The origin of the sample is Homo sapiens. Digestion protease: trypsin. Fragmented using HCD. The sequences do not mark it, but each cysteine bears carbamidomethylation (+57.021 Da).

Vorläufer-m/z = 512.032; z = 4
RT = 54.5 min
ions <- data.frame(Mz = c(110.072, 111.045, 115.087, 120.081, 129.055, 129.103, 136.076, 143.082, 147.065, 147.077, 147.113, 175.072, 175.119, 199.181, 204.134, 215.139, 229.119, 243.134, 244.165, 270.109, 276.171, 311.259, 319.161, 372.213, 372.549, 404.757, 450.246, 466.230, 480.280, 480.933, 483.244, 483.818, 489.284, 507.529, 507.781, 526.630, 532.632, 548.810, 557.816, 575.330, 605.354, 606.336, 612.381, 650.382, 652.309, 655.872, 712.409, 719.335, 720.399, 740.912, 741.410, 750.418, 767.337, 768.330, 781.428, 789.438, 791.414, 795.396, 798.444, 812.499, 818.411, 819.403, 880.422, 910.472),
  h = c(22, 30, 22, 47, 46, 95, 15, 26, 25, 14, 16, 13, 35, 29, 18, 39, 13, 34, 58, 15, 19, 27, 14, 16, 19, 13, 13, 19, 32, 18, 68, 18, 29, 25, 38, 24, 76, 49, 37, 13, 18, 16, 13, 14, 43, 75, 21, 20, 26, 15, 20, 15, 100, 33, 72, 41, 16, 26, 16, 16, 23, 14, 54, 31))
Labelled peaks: 175.119 y1+; 244.165 y3++; 489.284 y7++; 557.816 y8++; 372.213 y8+++; 798.444 y13++; 532.632 y13+++; 575.330 y14+++; 175.072 b2+; 719.335 b7+; 818.411 b8+; 480.280 y7-H2O++; 548.810 y8-H2O++; 605.354 y9-H2O++; 740.912 y12-H2O++; 741.410 y12-NH3++; 789.438 y13-H2O++; 147.077 a2+; 507.529 precursor-H2O++++; 507.781 precursor-NH3++++; 270.109 internal PGD; 110.072 immonium H; 120.081 immonium F; 136.076 immonium Y; 372.549 y8+++ M+1
Candidates, best first:
  SSFKPGDVIHYVLDRRR, almost certain, 99%
PTMs: none | Molecular formula: C91H145N29O25 | Monoisotopic mass: 2044.0966 Da | Explained intensity: 37% | Protein: CMP-N-acetylneuraminate-poly-alpha-2,8-sialyltransferase (ST8SIA4, Q92187) | Location: 100-116 | Neutral mass: 2044.099 Da | Order taken from the database: P5-D7, Y11-D14